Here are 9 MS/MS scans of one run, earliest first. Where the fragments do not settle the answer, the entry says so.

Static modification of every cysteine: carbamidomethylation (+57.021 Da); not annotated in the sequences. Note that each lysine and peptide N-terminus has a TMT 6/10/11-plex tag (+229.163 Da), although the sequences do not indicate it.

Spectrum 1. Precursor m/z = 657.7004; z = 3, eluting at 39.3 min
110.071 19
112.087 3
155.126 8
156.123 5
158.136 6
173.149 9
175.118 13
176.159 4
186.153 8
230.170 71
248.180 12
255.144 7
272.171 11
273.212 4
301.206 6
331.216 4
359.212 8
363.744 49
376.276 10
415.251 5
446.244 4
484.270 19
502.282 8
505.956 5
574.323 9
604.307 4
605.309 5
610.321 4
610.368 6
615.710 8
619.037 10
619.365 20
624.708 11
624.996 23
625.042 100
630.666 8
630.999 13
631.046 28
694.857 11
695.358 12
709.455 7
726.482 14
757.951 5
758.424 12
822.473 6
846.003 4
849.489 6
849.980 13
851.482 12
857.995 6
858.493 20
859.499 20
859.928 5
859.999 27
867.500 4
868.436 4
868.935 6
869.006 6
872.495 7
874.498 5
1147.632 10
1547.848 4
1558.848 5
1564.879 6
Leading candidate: ESTSSKS(+79.97)PPRK
ID confidence: more likely than not
Could also be: EST(+79.97)SSKSPPRK [less likely]
These differ only in where the modification sits.
Observed mass: 1970.079 Da
Interpreted peaks (top candidate): 625.042 is parent-98(3+); 230.170 is intact tag; 363.744 is y4(2+); 726.482 is y4; 1147.632 is b7-98; 376.276 is y1; 574.323 is b7-98(2+); 359.212 is b1; 709.455 is y4-17; 757.951 is y10-98(2+); 331.216 is a1; 446.244 is b2; 112.087 is Imm-R-17

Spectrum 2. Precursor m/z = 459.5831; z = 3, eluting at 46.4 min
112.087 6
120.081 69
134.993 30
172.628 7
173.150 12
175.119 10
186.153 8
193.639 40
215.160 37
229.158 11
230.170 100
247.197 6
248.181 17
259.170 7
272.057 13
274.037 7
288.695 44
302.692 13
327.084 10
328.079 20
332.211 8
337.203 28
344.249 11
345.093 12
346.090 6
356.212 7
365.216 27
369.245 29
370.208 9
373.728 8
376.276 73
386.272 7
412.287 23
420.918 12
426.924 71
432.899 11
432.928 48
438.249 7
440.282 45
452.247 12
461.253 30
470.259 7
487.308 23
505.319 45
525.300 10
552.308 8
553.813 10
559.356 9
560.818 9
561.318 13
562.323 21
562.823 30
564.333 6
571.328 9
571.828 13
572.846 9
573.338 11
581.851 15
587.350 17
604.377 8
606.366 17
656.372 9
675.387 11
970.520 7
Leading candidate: RAFS(+79.97)TEK
ID confidence: almost certain
From protein: Actin-related protein 10 (ACTR10, Q9NZ32); Taxon: Homo sapiens; Observed mass: 1375.727 Da; Stretches of unproven order: none
Interpreted peaks: 230.170 is intact tag; 376.276 is y1; 426.924 is parent-98(3+); 120.081 is Imm-F; 505.319 is y2; 440.282 is b2-17; 193.639 is b1(2+); 337.203 is b4-98(2+); 487.308 is y2-18; 587.350 is b3-17; 606.366 is y3; 302.692 is b3(2+); 452.247 is b6-98(2+); 675.387 is y4-98; 229.158 is b2(2+); 604.377 is b3; 386.272 is b1; 112.087 is Imm-R-17

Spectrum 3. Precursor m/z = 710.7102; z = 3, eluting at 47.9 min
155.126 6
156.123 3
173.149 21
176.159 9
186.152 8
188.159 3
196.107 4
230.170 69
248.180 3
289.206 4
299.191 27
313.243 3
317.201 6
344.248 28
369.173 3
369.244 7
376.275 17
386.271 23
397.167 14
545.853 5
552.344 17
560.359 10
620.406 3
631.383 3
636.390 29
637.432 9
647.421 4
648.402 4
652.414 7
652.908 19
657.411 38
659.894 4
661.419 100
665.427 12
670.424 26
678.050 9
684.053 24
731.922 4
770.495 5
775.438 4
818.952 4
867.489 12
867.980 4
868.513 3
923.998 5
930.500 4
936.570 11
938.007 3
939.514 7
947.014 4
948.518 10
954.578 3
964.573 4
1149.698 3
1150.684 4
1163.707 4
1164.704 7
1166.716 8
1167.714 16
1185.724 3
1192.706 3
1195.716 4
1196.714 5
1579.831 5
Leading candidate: S(+79.97)PSSGSGGGGPKPYK
ID confidence: highly likely
From protein: Zinc finger protein 777 (ZNF777, Q9ULD5); Taxon: Homo sapiens; Observed mass: 2129.109 Da; Stretches of unproven order: G5-S6, P11-K12, P13-Y14
Interpreted peaks: 230.170 is intact tag; 636.390 is y3; 376.275 is y1; 397.167 is b1; 678.050 is parent-98(3+); 545.853 is y5(2+); 659.894 is y9(2+); 818.952 is y13(2+); 775.438 is y12(2+); 731.922 is y11(2+); 369.173 is a1; 631.383 is y8(2+)

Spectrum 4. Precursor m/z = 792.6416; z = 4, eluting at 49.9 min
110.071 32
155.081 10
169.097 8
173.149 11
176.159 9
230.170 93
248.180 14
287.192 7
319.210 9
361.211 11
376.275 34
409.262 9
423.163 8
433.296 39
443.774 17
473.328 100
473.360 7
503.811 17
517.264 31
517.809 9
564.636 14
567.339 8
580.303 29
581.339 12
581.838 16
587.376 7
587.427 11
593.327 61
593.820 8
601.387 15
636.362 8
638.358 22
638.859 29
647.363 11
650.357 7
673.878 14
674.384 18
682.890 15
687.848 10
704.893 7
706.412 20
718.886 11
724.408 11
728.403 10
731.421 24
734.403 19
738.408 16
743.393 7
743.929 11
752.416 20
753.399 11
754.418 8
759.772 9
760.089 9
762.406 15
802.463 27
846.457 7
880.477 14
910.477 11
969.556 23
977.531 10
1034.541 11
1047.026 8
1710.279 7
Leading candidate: GSHS(+79.97)PQRPQLHSPAQSEGPSSLCGK
ID confidence: more likely than not
Could also be: GS(+79.97)HSPQRPQLHSPAQSEGPSSLCGK [less likely]
These differ only in where the modification sits.
From protein: Zinc finger and BTB domain-containing protein 48 (ZBTB48, P10074); Taxon: Homo sapiens; Observed mass: 3166.537 Da
Interpreted peaks (top candidate): 230.170 is intact tag; 593.327 is y3; 433.296 is y2; 376.275 is y1; 110.071 is Imm-H; 580.303 is b4-98; 706.412 is y4; 762.406 is b12-98(2+); 880.477 is y6; 1034.541 is y8; 910.477 is b15-98(2+); 718.886 is b11-98(2+); 977.531 is y7; 1047.026 is b18-98(2+); 593.820 is b9-98(2+); 650.357 is b10-98(2+); 287.192 is b1; 846.457 is b14-98(2+)

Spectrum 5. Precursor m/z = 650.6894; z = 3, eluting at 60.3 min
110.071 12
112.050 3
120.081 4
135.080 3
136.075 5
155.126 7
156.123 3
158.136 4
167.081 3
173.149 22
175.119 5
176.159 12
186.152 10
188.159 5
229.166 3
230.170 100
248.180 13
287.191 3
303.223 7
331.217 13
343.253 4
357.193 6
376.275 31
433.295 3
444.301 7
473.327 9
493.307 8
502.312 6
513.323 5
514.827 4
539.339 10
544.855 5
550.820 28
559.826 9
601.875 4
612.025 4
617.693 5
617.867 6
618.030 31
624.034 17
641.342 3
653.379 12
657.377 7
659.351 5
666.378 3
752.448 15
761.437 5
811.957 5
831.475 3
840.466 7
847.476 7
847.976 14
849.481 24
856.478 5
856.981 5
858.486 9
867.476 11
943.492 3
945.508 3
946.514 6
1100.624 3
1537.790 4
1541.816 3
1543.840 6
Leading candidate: TLS(+79.97)KDDVNYK
ID confidence: almost certain
From protein: Phosphatidylserine synthase 1 (PTDSS1, P48651); Taxon: Homo sapiens; Observed mass: 1949.046 Da; Stretches of unproven order: S3-D5
Interpreted peaks: 230.170 is intact tag; 618.030 is parent-98(3+); 376.275 is y1; 550.820 is b6-98(2+); 752.448 is y4; 331.217 is b1; 653.379 is y3; 867.476 is y5; 539.339 is y2; 493.307 is b5-98(2+); 444.301 is b2; 657.377 is b8-98(2+); 303.223 is a1; 513.323 is b3-98; 761.437 is y9-98(2+); 136.075 is Imm-Y; 1100.624 is b6-98

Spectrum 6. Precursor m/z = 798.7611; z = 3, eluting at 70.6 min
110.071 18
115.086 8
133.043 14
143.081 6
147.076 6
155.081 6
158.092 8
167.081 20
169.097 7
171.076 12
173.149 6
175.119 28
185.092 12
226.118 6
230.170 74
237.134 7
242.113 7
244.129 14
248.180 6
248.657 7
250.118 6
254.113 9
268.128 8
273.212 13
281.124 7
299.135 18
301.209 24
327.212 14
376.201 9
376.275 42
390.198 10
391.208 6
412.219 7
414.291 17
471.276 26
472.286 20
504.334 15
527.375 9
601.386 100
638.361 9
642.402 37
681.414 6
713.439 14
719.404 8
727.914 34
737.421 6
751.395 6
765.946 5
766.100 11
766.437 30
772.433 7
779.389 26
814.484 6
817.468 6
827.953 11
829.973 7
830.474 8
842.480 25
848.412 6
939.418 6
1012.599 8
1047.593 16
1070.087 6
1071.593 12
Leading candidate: AILDAEPGPRPALQPS(+79.97)PSIR
ID confidence: almost certain
From protein: TBC1 domain family member 10A (TBC1D10A, Q9BXI6); Taxon: Homo sapiens; Observed mass: 2393.261 Da; Stretches of unproven order: P7-L13, P15-S16, P17-I19
Interpreted peaks: 230.170 is intact tag; 642.402 is b4; 727.914 is y14-98(2+); 175.119 is y1; 842.480 is b6; 301.209 is b1; 472.286 is y4; 414.291 is b2; 1047.593 is y10-98; 713.439 is b5; 273.212 is a1; 766.100 is parent-98(3+); 827.953 is y16-98(2+); 638.361 is y6-98; 527.375 is b3; 830.474 is b14(2+) isotope; 158.092 is y1-17; 829.973 is b14(2+); 814.484 is a6; 765.946 is b13(2+)

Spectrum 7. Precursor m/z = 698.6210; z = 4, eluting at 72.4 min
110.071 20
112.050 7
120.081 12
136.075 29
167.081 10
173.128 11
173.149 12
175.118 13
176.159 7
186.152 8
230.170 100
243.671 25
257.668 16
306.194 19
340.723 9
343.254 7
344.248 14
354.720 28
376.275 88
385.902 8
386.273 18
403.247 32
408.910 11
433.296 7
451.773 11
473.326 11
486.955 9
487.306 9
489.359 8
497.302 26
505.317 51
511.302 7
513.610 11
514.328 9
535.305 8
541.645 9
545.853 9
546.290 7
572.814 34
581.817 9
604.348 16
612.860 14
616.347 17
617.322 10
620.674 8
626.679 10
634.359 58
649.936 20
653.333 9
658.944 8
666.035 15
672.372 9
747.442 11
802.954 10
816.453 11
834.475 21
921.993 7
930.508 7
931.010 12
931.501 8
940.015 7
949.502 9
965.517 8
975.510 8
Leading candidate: RQPPPPPRS(+79.97)PFYLDSLEEK
ID confidence: almost certain
From protein: Helicase SRCAP (SRCAP, Q6ZRS2); Taxon: Homo sapiens; Observed mass: 2790.455 Da; Stretches of unproven order: P7-R8, S9-L13
Interpreted peaks: 230.170 is intact tag; 376.275 is y1; 634.359 is y3; 505.317 is y2; 403.247 is b5(2+); 136.075 is Imm-Y; 354.720 is b4(2+); 497.302 is b2-17; 834.475 is y5; 306.194 is b3(2+); 386.273 is b1; 616.347 is y3-18; 257.668 is b2(2+); 612.860 is b9-98(2+); 120.081 is Imm-F; 931.010 is b14-98(2+) isotope; 747.442 is y4; 451.773 is b6(2+); 653.333 is b14(3+); 514.328 is b2; 949.502 is y6; 487.306 is y2-18; 385.902 is b8(3+); 930.508 is b14-98(2+)

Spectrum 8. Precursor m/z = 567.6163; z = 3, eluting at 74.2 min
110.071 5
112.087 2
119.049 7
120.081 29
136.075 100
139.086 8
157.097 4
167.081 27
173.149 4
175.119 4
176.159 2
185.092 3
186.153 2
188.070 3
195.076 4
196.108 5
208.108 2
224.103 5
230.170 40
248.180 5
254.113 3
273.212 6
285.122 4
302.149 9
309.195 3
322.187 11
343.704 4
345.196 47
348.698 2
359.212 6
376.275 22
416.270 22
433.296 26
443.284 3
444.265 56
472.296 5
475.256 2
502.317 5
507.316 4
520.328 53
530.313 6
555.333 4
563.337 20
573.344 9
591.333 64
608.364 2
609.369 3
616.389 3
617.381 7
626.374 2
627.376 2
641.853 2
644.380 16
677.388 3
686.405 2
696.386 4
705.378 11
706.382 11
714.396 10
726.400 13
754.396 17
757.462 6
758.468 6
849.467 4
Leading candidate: DVFYYS(+79.97)PSGK
ID confidence: almost certain
From protein: Methyl-CpG-binding domain protein 3 (MBD3, O95983); Taxon: Homo sapiens; Observed mass: 1699.827 Da; Stretches of unproven order: Y5-S6
Interpreted peaks: 136.075 is Imm-Y; 591.333 is b3; 444.265 is b2; 520.328 is y3; 345.196 is b1; 230.170 is intact tag; 120.081 is Imm-F; 167.081 is int PS-18; 433.296 is y2; 416.270 is a2; 376.275 is y1; 563.337 is a3; 754.396 is b4; 726.400 is a4; 617.381 is y4; 502.317 is y3-18; 157.097 is int PS-28; 849.467 is y6-98; 343.704 is y5-98(2+); 185.092 is int PS; 309.195 is y4(2+); 686.405 is y5-98

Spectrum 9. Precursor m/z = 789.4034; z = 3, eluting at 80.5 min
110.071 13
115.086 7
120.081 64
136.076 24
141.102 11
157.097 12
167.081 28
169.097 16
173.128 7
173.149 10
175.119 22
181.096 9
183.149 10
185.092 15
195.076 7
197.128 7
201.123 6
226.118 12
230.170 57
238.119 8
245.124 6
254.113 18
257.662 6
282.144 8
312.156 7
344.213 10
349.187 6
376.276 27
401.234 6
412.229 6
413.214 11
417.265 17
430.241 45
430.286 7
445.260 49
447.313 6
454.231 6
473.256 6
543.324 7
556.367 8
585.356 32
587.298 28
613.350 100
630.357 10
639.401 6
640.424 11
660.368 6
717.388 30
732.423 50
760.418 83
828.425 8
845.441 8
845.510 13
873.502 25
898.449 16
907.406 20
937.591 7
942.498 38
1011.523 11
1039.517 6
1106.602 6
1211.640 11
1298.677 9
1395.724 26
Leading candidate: GGTPAFLPSSLS(+79.97)PQSSLPASR
ID confidence: highly likely
Could also be: GGTPAFLPSS(+79.97)LSPQSSLPASR [less likely]
These differ only in where the modification sits.
From protein: PDZ and LIM domain protein 2 (PDLIM2, Q96JY6); Taxon: Homo sapiens; Observed mass: 2365.188 Da; Stretches of unproven order: G1-G2, P4-A5, P8-S12, P18-S20
Interpreted peaks (top candidate): 613.350 is b5; 760.418 is b6; 120.081 is Imm-F; 230.170 is intact tag; 732.423 is a6; 445.260 is b3; 430.241 is y4; 942.498 is y9; 585.356 is a5; 717.388 is y7; 167.081 is int PS-18; 1395.724 is y14-98; 873.502 is b7; 175.119 is y1; 417.265 is a3; 169.097 is int PA; 185.092 is int PS; 845.510 is a7; 157.097 is int PS-28; 226.118 is int PQ; 413.214 is y4-17; 1011.523 is y10-98; 1211.640 is y12-98; 141.102 is int PA-28; 344.213 is b2; 630.357 is y6; 1298.677 is y13-98; 828.425 is y8-17; 845.441 is y8; 543.324 is y5; 173.128 is int SL-28; 412.229 is y4-18; 201.123 is int SL; 245.124 is y2-17

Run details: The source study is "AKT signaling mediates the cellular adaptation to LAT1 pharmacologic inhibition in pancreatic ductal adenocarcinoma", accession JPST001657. Derived from Homo sapiens. Cleaved with trypsin. Analysis was carried out on Q Exactive.